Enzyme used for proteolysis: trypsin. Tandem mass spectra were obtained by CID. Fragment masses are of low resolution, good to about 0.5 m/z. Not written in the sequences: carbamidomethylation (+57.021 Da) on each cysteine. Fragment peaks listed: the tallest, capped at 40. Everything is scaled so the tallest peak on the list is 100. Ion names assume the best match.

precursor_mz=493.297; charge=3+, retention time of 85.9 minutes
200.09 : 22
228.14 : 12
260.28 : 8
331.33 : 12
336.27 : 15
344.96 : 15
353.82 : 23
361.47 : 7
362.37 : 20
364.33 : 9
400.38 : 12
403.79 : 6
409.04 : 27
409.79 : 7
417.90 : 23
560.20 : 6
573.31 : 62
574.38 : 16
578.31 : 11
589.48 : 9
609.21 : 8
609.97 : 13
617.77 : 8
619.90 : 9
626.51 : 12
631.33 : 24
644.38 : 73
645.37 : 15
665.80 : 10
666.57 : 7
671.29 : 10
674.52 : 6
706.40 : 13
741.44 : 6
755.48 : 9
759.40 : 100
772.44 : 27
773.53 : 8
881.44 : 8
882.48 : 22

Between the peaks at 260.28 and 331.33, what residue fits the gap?
The residue mass of alanine (A) is 71.04, which matches the gap of 71.05.

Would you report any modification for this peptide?
None to report.

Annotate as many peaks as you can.
260.28 = y2; 331.33 = y3; 573.31 = y5; 644.38 = y6; 772.44 = y7; 626.51 = y11^2; 364.33 = b3; 578.31 = b5; 706.40 = b6; 353.82 = b6^2; 609.97 = b11^2; 882.48 = y8-H2O; 336.27 = a3; 417.90 = b7^2 or y11^3; 645.37 = y6 iso1; 773.53 = y7 iso1

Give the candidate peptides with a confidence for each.
IIHLTQQAEIAIK 0.99

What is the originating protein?
LysR family transcriptional regulator (B9G79_13235, A0A1Z3NAF6, Bdellovibrio bacteriovorus), residues 72 to 84.

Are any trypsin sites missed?
Zero missed sites.